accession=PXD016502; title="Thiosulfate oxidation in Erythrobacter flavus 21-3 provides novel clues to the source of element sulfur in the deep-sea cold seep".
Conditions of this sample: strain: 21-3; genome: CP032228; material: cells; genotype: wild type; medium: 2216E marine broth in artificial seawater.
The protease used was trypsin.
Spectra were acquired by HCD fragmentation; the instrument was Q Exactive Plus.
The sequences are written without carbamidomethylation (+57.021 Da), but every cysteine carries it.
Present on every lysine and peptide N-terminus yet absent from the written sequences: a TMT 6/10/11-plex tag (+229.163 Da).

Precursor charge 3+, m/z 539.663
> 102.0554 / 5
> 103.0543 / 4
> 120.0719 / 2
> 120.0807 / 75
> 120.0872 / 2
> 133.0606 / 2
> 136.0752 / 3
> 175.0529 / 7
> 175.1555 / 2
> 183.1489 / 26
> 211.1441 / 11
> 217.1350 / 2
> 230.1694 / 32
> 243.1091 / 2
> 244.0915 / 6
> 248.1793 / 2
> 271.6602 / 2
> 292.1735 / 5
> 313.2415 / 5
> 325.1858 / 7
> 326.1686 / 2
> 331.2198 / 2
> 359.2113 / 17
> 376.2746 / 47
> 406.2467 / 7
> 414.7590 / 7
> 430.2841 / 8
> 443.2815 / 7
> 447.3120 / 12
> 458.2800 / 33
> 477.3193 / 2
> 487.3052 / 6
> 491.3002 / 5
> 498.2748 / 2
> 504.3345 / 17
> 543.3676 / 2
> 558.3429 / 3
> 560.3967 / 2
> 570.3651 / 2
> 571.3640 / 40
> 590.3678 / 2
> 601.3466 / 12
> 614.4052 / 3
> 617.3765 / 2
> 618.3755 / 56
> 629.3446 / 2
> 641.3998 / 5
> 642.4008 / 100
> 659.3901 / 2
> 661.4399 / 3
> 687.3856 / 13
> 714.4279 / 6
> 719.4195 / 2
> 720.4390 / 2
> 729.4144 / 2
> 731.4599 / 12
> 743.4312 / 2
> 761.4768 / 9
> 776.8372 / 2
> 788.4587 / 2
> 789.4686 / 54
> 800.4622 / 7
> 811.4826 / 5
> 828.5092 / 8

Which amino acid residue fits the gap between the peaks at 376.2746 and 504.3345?
The gap amounts to 128.0599; the matching residue is glutamine (Q) at residue mass 128.0586.

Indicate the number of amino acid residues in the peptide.
The peptide is 10 residues long.

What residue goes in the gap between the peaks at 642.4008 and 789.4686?
For a gap of 147.0678, the match is phenylalanine (F), with residue mass 147.0684.

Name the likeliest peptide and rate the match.
EVIAFPLNQK
Confidence: 99%
Competing matches: none

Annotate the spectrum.
102.0554 (immonium E), 120.0807 (immonium F), 183.1489 (internal-PL-CO), 211.1441 (internal-PL), 230.1694 (tag ion), 243.1091 (internal-NQ), 325.1858 (internal-PLN), 331.2198 (a1), 359.2113 (b1), 376.2746 (y1), 406.2467 (y5-NH3++), 414.7590 (y5++), 430.2841 (a2), 458.2800 (b2), 487.3052 (y2-NH3), 504.3345 (y2), 543.3676 (a3), 571.3640 (b3), 601.3466 (y3-NH3), 614.4052 (a4), 618.3755 (y3), 642.4008 (b4), 714.4279 (y4-NH3), 731.4599 (y4), 761.4768 (a5), 789.4686 (b5), 811.4826 (y5-NH3), 828.5092 (y5)

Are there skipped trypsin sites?
Missed sites: 0.